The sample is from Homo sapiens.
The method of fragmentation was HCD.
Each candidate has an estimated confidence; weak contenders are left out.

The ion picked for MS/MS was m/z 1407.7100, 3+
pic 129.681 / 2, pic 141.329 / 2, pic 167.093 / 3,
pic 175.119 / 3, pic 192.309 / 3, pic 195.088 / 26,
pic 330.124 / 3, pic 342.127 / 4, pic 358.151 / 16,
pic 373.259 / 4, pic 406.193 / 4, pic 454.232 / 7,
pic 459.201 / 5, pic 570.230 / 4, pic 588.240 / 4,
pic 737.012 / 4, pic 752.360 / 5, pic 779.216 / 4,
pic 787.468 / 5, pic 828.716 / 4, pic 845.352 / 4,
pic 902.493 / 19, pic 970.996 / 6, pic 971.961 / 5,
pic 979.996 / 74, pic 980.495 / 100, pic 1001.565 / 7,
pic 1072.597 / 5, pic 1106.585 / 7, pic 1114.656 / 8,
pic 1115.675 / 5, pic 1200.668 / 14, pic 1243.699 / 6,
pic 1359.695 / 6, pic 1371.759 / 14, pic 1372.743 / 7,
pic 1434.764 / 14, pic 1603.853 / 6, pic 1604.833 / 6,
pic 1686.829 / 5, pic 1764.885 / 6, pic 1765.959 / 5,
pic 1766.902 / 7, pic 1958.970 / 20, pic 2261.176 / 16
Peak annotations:
* 175.119 = y1
* 373.259 = y3
* 787.468 = y7
* 902.493 = y8
* 1001.565 = y9
* 1114.656 = y10
* 1243.699 = y11
* 1371.759 = y13
* 1764.885 = y16
* 1958.970 = y18
* 979.996 = y18++
* 970.996 = y18-H2O++
* 1359.695 = b11-H2O
* 752.360 = b13-H2O++
* 358.151 = int(GHY)
* 459.201 = int(GHYT)
* 980.495 = y18++ isotope
Proposed peptide: (ac)-LFRPDNFIFGQSGAGNNWAKGHYTEGAELVDSVLDVVR
Confidence in the match: 90%
Not ruled out: none in contention
Modifications: acetylation on the N-terminus | Elemental formula: C190H282N52O58 | Theoretical neutral mass: 4220.0716 Da | Intensity explained: 63% | Backbone bonds with an ion: 10 of 37 | Organism: Homo sapiens | Stretches of unproven order: L1-K20, G21-H22, Y23-E25, G26-A27, S32-D35